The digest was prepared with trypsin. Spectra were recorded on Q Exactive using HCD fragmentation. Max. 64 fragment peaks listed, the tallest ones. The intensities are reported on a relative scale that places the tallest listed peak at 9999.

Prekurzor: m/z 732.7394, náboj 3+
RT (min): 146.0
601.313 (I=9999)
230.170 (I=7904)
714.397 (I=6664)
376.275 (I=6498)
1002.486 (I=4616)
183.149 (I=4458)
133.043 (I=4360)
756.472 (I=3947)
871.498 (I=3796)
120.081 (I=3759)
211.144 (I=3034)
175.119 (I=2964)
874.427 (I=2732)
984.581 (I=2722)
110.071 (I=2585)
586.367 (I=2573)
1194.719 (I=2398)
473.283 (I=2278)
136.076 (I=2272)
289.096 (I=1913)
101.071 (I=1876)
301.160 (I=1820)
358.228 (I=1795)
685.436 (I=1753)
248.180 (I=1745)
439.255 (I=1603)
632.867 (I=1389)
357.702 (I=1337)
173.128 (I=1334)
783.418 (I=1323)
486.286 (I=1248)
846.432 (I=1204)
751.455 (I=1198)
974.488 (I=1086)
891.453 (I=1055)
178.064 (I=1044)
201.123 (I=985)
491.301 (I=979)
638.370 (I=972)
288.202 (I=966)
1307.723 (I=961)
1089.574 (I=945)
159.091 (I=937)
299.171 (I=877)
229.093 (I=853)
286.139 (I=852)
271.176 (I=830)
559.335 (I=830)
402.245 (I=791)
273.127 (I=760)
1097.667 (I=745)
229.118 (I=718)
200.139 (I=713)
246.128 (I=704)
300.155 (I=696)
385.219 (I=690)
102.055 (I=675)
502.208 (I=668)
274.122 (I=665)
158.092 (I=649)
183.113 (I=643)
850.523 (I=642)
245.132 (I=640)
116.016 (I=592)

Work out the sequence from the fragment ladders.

The uncharged mass of the precursor at m/z 732.7394 (3+) is 2195.196 Da.

We read the y series from the C-terminus, starting from water plus a proton (19.018):
y1 175.119: +156.101 = R
y2 288.202: +113.083 = L/I
y3 402.245: +114.043 = N
y4 473.283: +71.038 = A
y5 586.367: +113.084 = L/I
y6 685.436: +99.069 = V
y7 756.472: +71.036 = A
y8 871.498: +115.026 = D
y9 984.581: +113.083 = L/I
y10 1097.667: +113.086 = L/I
y11 1194.719: +97.052 = P
What is left from the last y ion to MH+: 1001.48 = a gap of unknown composition

Beginning at a proton (1.007), read the b ions from the N-terminus:
b1 358.228: +357.221 = Q with the terminal +229.16
b2 486.286: +128.058 = Q
b3 601.313: +115.027 = D
b4 714.397: +113.084 = L/I
b5 874.427: +160.030 = C(+57.02)
b6 1002.486: +128.059 = Q

Peptide: [+229.1629]-QQDLC[+57.0215]QPLLDAVLANIR | calculated mass: 2195.194 Da. Telling L from I takes more than these masses.

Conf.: very strong, 99%
Explained peaks: imm(Q) (101.071), imm(C(cam)) (133.043), y1-NH3 (158.092), y1 (175.119), int(PL-CO) (183.149), int(DL-CO) (201.123), int(PL) (211.144), int(DL) (229.118), cleaved tag (230.170), int(LC[+57.0215]-CO) (246.128), y2-NH3 (271.176), int(LC[+57.0215]) (274.122), int(DAV) (286.139), y2 (288.202), int(C[+57.0215]Q) (289.096), int(LAN) (299.171), int(LDA) (300.155), b1 (358.228), y3-NH3 (385.219), y3 (402.245), int(PLLD) (439.255), y4 (473.283), b2 (486.286), y5 (586.367), b3 (601.313), y6 (685.436), b4 (714.397), y7 (756.472), a5 (846.432), y8 (871.498), b5 (874.427), a6 (974.488), y9 (984.581), b6 (1002.486), y10 (1097.667), y11 (1194.719)